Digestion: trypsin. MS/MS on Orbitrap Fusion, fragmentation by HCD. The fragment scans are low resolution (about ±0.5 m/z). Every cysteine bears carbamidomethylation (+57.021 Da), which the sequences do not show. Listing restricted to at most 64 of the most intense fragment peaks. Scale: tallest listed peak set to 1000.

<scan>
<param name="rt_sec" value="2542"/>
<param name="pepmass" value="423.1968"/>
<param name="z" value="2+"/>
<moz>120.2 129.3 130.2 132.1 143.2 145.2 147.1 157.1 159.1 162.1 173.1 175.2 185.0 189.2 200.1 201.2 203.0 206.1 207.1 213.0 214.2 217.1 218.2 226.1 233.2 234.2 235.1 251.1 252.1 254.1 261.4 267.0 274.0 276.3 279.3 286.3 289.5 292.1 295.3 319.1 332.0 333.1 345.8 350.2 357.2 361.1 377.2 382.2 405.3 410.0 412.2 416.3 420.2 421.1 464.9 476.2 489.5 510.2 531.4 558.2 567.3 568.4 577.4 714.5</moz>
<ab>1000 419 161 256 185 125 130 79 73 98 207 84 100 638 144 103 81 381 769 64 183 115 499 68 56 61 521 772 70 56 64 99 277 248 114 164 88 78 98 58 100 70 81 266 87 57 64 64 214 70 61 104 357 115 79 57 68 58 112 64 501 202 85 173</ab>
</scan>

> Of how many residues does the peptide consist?
Number of residues: 7.

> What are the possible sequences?
#1 MFFSDAK: 99%

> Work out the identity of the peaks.
120.2 [F immonium], 251.1 [a2], 567.3 [y5], 218.2 [y2], 420.2 [y4], 568.4 [y5 iso1], 714.5 [y6], 200.1 [y2-H2O], 147.1 [y1], 421.1 [y4 iso1], 279.3 [b2]